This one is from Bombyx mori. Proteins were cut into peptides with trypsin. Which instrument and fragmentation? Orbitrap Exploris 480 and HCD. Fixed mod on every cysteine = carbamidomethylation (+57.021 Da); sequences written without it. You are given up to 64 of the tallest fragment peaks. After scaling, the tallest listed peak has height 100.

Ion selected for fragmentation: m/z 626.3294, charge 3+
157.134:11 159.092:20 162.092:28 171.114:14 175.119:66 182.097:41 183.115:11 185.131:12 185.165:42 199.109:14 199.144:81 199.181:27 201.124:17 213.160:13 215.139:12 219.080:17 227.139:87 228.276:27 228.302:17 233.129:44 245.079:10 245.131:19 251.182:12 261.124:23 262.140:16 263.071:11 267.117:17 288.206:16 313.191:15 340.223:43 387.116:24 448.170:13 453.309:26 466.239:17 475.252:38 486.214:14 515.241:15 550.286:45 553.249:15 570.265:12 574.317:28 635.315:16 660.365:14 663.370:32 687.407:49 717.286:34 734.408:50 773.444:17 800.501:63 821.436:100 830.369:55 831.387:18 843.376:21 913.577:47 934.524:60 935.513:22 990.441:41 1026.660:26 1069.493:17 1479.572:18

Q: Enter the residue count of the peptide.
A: Peptide length = 17 residues.

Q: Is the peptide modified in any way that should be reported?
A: Yes, it has oxidation on M2.

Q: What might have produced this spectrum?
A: {"DM(ox)ANPTALLLSAIMMLR": "99%"}

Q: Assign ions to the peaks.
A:
y7+: 821.436
y1+: 175.119
y8+: 934.524
b8+: 830.369
y6+: 734.408
y4+: 550.286
b7+: 717.286
y5+: 663.370
y2+: 288.206
b2+: 263.071

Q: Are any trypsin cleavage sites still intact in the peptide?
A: The peptide contains none.